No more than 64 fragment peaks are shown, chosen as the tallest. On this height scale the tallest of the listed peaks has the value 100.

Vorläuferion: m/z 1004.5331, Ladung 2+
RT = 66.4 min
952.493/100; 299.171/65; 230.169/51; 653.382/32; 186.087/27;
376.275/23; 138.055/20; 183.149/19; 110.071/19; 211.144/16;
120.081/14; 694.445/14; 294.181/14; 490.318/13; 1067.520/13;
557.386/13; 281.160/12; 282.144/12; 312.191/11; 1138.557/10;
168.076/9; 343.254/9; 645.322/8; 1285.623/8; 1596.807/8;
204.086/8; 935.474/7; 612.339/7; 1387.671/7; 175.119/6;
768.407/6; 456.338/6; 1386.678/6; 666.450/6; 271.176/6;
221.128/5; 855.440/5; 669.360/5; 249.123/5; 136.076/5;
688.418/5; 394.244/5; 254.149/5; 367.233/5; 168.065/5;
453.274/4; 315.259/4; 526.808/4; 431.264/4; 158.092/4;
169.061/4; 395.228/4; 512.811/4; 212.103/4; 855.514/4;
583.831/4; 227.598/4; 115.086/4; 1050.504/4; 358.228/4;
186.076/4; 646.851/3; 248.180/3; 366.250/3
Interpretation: QGLLPLTFADPSDYNK[TMT6plex] (confident)
PTMs: a TMT 6/10/11-plex tag on K16
Elemental formula: C89[13C]4H143N20[15N]O28
Calculated mass: 2007.0516 Da
Precursor error: +0.0 ppm
Protein: Aconitate hydratase, mitochondrial (Aco2, Q99KI0)
Protein's organism: Mus musculus
Neutral mass: 2007.052 Da
Residues the ladder does not order: Q1-G2, P5-L6
Annotation:
952.493/100 "y6"; 299.171/65 "b3"; 230.169/51 "intact tag"; 653.382/32 "y3"; 186.087/27 "b2";
376.275/23 "y1"; 138.055/20 "unknown"; 183.149/19 "internal LP-CO"; 110.071/19 "unknown"; 211.144/16 "internal LP";
120.081/14 "imm. F"; 694.445/14 "unknown"; 294.181/14 "internal PLT-H2O"; 490.318/13 "y2"; 1067.520/13 "y7";
557.386/13 "unknown"; 281.160/12 "b3-H2O"; 282.144/12 "b3-NH3"; 312.191/11 "internal PLT"; 1138.557/10 "y8";
168.076/9 "b2-H2O"; 343.254/9 "unknown"; 645.322/8 "internal PLTFAD"; 1285.623/8 "y9"; 1596.807/8 "y12";
204.086/8 "unknown"; 935.474/7 "y6-NH3"; 612.339/7 "unknown"; 1387.671/7 "y10 iso1"; 175.119/6 "unknown";
768.407/6 "y4"; 456.338/6 "unknown"; 1386.678/6 "y10"; 666.450/6 "unknown"; 271.176/6 "a3";
221.128/5 "internal TF-CO"; 855.440/5 "y5"; 669.360/5 "unknown"; 249.123/5 "internal TF"; 136.076/5 "imm. Y";
688.418/5 "unknown"; 394.244/5 "b4-H2O"; 254.149/5 "unknown"; 367.233/5 "unknown"; 168.065/5 "unknown";
453.274/4 "unknown"; 315.259/4 "unknown"; 526.808/4 "unknown"; 431.264/4 "unknown"; 158.092/4 "a2";
169.061/4 "b2-NH3"; 395.228/4 "b4-NH3"; 512.811/4 "unknown"; 212.103/4 "unknown"; 855.514/4 "unknown";
583.831/4 "unknown"; 227.598/4 "unknown"; 115.086/4 "unknown"; 1050.504/4 "unknown"; 358.228/4 "unknown";
186.076/4 "unknown"; 646.851/3 "unknown"; 248.180/3 "unknown"; 366.250/3 "unknown"

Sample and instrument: Organism of origin: Mus musculus. Sample conditions: strain: C57BL/6N; sex: male and female mixed in TMT set. The sample was digested using trypsin. The mass spectrometer used was Orbitrap Exploris 240, with HCD as the fragmentation method.